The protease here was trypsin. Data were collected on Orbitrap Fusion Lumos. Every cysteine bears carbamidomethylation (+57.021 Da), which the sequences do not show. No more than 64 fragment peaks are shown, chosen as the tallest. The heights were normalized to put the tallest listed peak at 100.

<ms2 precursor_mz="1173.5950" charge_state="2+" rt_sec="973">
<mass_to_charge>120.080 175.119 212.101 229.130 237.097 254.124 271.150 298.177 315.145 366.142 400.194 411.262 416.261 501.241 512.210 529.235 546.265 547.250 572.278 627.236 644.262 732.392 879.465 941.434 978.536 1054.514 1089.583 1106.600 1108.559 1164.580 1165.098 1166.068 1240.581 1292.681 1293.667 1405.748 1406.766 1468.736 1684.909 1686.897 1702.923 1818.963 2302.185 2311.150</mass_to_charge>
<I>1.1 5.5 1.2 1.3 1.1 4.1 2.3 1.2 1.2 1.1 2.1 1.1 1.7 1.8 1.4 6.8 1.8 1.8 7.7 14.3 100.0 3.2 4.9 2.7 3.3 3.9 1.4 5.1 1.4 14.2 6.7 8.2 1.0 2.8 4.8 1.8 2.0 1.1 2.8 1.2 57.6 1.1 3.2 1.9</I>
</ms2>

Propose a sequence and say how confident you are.
NREEDPSLLWQVFGSATGLAR
Estimated confidence: 99%

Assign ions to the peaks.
{"y1": 175.12, "y4": 416.26, "y8": 732.39, "y9": 879.47, "y10": 978.54, "y11": 1106.60, "y12": 1292.68, "y13": 1405.75, "y16": 1702.92, "b2": 271.15, "b3": 400.19, "b4": 529.24, "b5": 644.26, "b8": 941.43, "b9": 1054.51, "b10": 1240.58, "y2-NH3": 229.13, "y16-H2O": 1684.91, "b2-NH3": 254.12, "b4-NH3": 512.21, "b5-NH3": 627.24, "a4": 501.24, "p-H2O²⁺": 1164.58, "internal PSL": 298.18, "internal WQ": 315.15, "internal PSLL": 411.26, "immonium F": 120.08}

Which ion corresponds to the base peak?
m/z 644.262 is b5: the first 5 residues (NREED), charge 1+.